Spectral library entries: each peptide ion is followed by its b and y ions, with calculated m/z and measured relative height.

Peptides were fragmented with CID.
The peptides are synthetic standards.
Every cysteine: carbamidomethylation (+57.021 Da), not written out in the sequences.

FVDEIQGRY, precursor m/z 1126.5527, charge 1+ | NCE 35
362.171   2 (b3)
395.204   1 (y3)
491.214   3 (b4)
523.262   2 (y4)
604.298   3 (b5)
636.346   21 (y5)
732.356   1 (b6)
765.389   100 (y6)
880.416   4 (y7)
945.479   17 (b8)
979.484   1 (y8)

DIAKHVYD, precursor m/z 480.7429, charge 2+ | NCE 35
229.118   38 (b2)
297.108   60 (y2)
300.155   6 (b3)
332.692   8 (b6^2)
366.687   38 (y6^2)
396.177   5 (y3)
414.224   73 (b7^2)
423.229   48 (y7^2)
428.250   5 (b4)
533.235   11 (y4)
565.309   7 (b5)
661.330   18 (y5)
664.378   96 (b6)
732.367   100 (y6)
827.441   4 (b7)

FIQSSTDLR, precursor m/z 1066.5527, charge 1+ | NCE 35
389.218   49 (b3)
403.230   50 (y3)
476.250   42 (b4)
504.278   33 (y4)
563.282   6 (b5)
591.310   47 (y5)
664.330   14 (b6)
678.342   76 (y6)
779.357   87 (b7)
806.400   57 (y7)
892.441   85 (b8)
919.484   100 (y8)

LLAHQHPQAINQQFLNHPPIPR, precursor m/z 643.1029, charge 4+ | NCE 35
227.175   3 (b2)
272.172   2 (y2)
290.184   5 (y5^2)
350.698   1 (b6^2)
358.714   2 (y6^2)
385.256   2 (y3)
406.896   2 (y10^3)
435.271   2 (b4)
451.246   1 (b12^3)
463.254   3 (b8^2)
472.277   1 (y8^2)
482.309   4 (y4)
498.772   7 (b9^2)
542.955   1 (b14^3)
545.811   2 (y9^2)
555.314   4 (b10^2)
563.330   3 (b5)
579.361   26 (y5)
580.650   9 (b15^3)
591.657   1 (y15^3)
609.841   3 (y10^2)
612.336   5 (b11^2)
618.664   9 (b16^3)
624.008   100 (y16^3)
664.350   14 (b17^3)
673.870   2 (y11^2)
676.365   1 (b12^2)
696.701   1 (b18^3)
700.389   28 (b6)
712.380   9 (y18^3)
716.420   3 (y6)
730.891   5 (y12^2)
740.394   3 (b13^2)
758.066   25 (y19^3)
766.747   3 (b20^3)
781.745   99 (y20^3)
787.434   6 (y13^2)
813.929   9 (b14^2)
819.440   7 (y21^3)
822.952   16 (y14^2)
830.463   3 (y7)
870.471   4 (b15^2)
886.981   2 (y15^2)
927.492   9 (b16^2)
935.508   8 (y16^2)
943.547   2 (y8)
996.022   3 (b17^2)
996.537   4 (b9)
1004.037   3 (y17^2)

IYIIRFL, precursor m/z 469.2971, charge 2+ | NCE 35
277.155   51 (b2)
279.170   2 (y2)
331.223   2 (y5^2)
390.239   18 (b3)
403.750   4 (b6^2)
412.755   3 (y6^2)
435.271   8 (y3)
503.323   3 (b4)
548.355   28 (y4)
659.424   3 (b5)
661.440   100 (y5)
806.492   3 (b6)
824.503   6 (y6)

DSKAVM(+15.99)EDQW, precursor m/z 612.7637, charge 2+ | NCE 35
203.066   3 (b2)
205.097   35 (y1)
324.655   2 (b6^2)
331.161   5 (b3)
333.156   10 (y2)
389.176   2 (b7^2)
402.198   3 (b4)
446.689   8 (b8^2)
448.183   12 (y3)
501.267   63 (b5)
510.719   40 (b9^2)
511.734   18 (y8^2)
555.250   10 (y9^2)
577.225   35 (y4)
648.302   38 (b6)
724.261   52 (y5)
777.345   22 (b7)
823.329   8 (y6)
892.372   37 (b8)
894.366   13 (y7)
1020.430   100 (b9)
1022.461   7 (y8)

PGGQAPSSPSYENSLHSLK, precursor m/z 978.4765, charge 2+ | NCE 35
340.162   10 (b4)
347.229   5 (y3)
411.199   20 (b5)
484.288   9 (y4)
508.251   3 (b6)
545.780   1 (y9^2)
595.283   7 (b7)
597.372   4 (y5)
637.822   3 (y11^2)
681.338   3 (y12^2)
682.315   15 (b8)
684.404   13 (y6)
724.854   2 (y13^2)
773.381   15 (y14^2)
779.368   1 (b9)
798.447   13 (y7)
805.366   11 (b16^2)
808.899   3 (y15^2)
848.882   15 (b17^2)
866.400   3 (b10)
872.929   2 (y16^2)
901.439   16 (y17^2)
905.424   21 (b18^2)
927.489   11 (y8)
929.950   6 (y18^2)
1029.464   3 (b11)
1090.553   7 (y9)
1158.506   7 (b12)
1177.585   5 (y10)
1272.549   4 (b13)
1274.638   73 (y11)
1359.581   2 (b14)
1361.670   16 (y12)
1448.702   6 (y13)
1472.665   6 (b15)
1545.754   100 (y14)
1609.724   9 (b16)
1616.792   11 (y15)

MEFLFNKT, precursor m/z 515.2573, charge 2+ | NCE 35
248.160   6 (y2)
261.090   60 (b2)
362.203   12 (y3)
385.216   10 (y6^2)
408.159   42 (b3)
449.737   4 (y7^2)
455.728   30 (b7^2)
509.272   26 (y4)
521.243   10 (b4)
622.356   28 (y5)
668.311   16 (b5)
769.424   100 (y6)
782.354   14 (b6)
898.467   12 (y7)
910.449   22 (b7)

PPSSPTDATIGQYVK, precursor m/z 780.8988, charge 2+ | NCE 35
246.181   7 (y2)
282.145   5 (b3)
369.177   17 (b4)
404.732   1 (y7^2)
409.245   16 (y3)
466.230   7 (b5)
497.764   17 (y9^2)
537.303   8 (y4)
548.288   3 (y10^2)
567.277   13 (b6)
594.325   41 (y5)
596.814   21 (y11^2)
640.330   11 (y12^2)
682.304   83 (b7)
707.409   25 (y6)
732.372   96 (y14^2)
753.341   32 (b8)
808.456   24 (y7)
854.389   24 (b9)
879.493   100 (y8)
967.473   32 (b10)
994.520   13 (y9)
1024.495   5 (b11)
1095.568   11 (y10)
1152.553   42 (b12)
1192.621   68 (y11)
1279.653   23 (y12)
1315.616   21 (b13)
1366.685   28 (y13)
1414.685   26 (b14)
1463.738   10 (y14)

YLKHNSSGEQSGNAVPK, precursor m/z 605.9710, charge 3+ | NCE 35
244.166   33 (y2)
277.155   4 (b2)
328.679   1 (b5^2)
343.234   3 (y3)
372.195   4 (b6^2)
400.717   3 (y8^2)
405.250   1 (b3)
414.271   1 (y4)
415.711   4 (b7^2)
444.222   2 (b8^2)
508.743   15 (b9^2)
528.314   2 (y5)
537.265   2 (y11^2)
542.309   2 (b4)
572.773   27 (b10^2)
580.781   2 (y12^2)
585.336   17 (y6)
616.289   3 (b11^2)
637.802   1 (y13^2)
656.352   3 (b5)
672.367   32 (y7)
701.821   3 (b13^2)
706.332   10 (y14^2)
737.339   21 (b14^2)
743.383   3 (b6)
770.379   21 (y15^2)
786.874   100 (b15^2)
800.426   18 (y8)
826.921   5 (y16^2)
830.416   4 (b7)
835.400   4 (b16^2)
887.437   2 (b8)
929.469   2 (y9)
986.490   5 (y10)
1016.480   8 (b9)
1073.522   3 (y11)

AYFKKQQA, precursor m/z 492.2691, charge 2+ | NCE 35
218.114   3 (y2)
235.108   22 (b2)
301.685   4 (y5^2)
346.172   3 (y3)
375.219   100 (y6^2)
382.176   6 (b3)
383.716   2 (b6^2)
447.745   19 (b7^2)
456.751   88 (y7^2)
474.267   56 (y4)
510.271   4 (b4)
602.362   33 (y5)
638.366   6 (b5)
749.430   56 (y6)
766.425   10 (b6)